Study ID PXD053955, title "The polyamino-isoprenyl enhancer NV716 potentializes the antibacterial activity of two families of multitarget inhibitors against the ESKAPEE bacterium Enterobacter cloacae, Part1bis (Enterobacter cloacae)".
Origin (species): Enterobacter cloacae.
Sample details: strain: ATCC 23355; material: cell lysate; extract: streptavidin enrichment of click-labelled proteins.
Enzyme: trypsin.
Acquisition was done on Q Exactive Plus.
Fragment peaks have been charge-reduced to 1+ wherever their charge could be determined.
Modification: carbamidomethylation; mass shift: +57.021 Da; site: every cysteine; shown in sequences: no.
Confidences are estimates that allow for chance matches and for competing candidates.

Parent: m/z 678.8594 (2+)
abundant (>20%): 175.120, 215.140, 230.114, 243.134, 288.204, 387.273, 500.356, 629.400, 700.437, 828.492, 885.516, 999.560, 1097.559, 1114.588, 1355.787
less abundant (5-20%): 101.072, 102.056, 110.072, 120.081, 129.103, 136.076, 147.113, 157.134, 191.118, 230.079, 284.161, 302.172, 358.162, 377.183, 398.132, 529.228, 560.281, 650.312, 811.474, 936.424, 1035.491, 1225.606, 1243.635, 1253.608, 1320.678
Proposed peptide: LEDNGQAELVLR - 99%
Precursor mass error: -0.2 ppm
Explained intensity: 74%
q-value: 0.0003
Neutral mass: 1355.704 Da
Peak labels:
| m/z | ion |
|---|---|
| 101.072 | immonium Q |
| 102.056 | immonium E |
| 175.120 | y1+ |
| 215.140 | a2+ |
| 230.079 | DN internal |
| 243.134 | b2+ |
| 288.204 | y2+ |
| 358.162 | b3+ |
| 387.273 | y3+ |
| 500.356 | y4+ |
| 529.228 | b5+ |
| 629.400 | y5+ |
| 700.437 | y6+ |
| 811.474 | y7-NH3+ |
| 828.492 | y7+ |
| 885.516 | y8+ |
| 999.560 | y9+ |
| 1097.559 | y10-NH3+ |
| 1114.588 | y10+ |
| 1243.635 | y11+ |